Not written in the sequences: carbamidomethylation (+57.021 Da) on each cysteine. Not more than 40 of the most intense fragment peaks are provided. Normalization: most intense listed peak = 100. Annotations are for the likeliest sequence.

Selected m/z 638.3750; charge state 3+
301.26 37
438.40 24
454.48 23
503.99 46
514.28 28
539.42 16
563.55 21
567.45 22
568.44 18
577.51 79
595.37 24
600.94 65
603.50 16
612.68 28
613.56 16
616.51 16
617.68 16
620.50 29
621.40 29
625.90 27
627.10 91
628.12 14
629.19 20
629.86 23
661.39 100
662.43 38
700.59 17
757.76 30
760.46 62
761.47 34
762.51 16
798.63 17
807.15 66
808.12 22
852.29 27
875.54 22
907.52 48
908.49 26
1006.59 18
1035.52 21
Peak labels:
661.39,y6
627.10,b11^2
577.51,b10^2
807.15,b14^2
600.94,y16^3
760.46,y7
907.52,y8
503.99,b9^2
662.43,y6 M+1
301.26,y3
761.47,y7 M+1
757.76,b13^2
514.28,y5
625.90,y11^2
852.29,y15^2
908.49,y8 M+1
438.40,b8^2 or b4
454.48,y8^2
875.54,b8
1006.59,b9
700.59,b12^2
Candidates: {"LPQVKPVLMFVFNVPGK": "confident, 99%"}
Formula: C93H149N21O20S
Intensity explained: 70%
Bond coverage: 10 of 16
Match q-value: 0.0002
Observed mass: 1912.103 Da

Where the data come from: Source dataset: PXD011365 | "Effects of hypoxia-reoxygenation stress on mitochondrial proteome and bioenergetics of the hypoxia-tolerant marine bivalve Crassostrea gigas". Sample species: Magallana gigas. Digestion of the proteins employed trypsin. Expect fragment mass errors of up to 0.5 m/z.